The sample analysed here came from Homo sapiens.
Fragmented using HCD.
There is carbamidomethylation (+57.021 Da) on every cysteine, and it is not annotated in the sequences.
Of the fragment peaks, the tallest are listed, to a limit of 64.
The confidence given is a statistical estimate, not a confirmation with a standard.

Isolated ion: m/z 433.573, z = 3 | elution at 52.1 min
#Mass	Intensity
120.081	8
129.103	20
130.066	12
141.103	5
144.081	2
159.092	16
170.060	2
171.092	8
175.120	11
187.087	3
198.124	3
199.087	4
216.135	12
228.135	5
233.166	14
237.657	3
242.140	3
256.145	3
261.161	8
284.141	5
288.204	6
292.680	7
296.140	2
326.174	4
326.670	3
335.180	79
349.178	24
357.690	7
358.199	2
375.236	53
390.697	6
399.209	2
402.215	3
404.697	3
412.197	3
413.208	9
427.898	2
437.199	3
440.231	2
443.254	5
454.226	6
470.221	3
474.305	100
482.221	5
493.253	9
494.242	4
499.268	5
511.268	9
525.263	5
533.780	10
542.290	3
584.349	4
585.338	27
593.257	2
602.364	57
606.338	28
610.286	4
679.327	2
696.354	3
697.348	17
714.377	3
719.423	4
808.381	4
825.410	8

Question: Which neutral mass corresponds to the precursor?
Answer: Mass (neutral) 1297.697 Da, computed as (m/z − 1.00728) × 3.

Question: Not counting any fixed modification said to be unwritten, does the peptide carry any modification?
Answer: Yes, acetylation on the N-terminus.

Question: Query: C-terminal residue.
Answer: Arginine (R)

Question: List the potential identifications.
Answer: [+42.0106]-GKWPWQVSLR (99%)

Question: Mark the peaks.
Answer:
- y1, 175.120
- y2, 288.204
- y3, 375.236
- y4, 474.305
- y4++, 237.657
- y5, 602.364
- y7++, 443.254
- b2, 228.135
- b4, 511.268
- b5, 697.348
- b5++, 349.178
- b6, 825.410
- b6++, 413.208
- y5-H2O, 584.349
- y5-NH3, 585.338
- y5-H2O++, 292.680
- b4-H2O, 493.253
- b4-NH3, 494.242
- b6-NH3, 808.381
- b6-NH3++, 404.697
- b7-NH3++, 454.226
- parent-NH3+++, 427.898
- int(WP-CO), 256.145
- int(WP), 284.141
- int(PWQ), 412.197
- int(WPW), 470.221
- W immonium, 159.092

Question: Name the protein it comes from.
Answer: Putative serine protease 29 (PRSS29P, A6NIE9), residues 77 to 86.

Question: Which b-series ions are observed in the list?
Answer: b2, b4, b5 and b6.

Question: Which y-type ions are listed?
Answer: y1, y2, y3, y4, y5 and y7.

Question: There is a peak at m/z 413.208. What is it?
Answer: It is b6++ at m/z 413.208: the first 6 residues (GKWPWQ), charge 2+.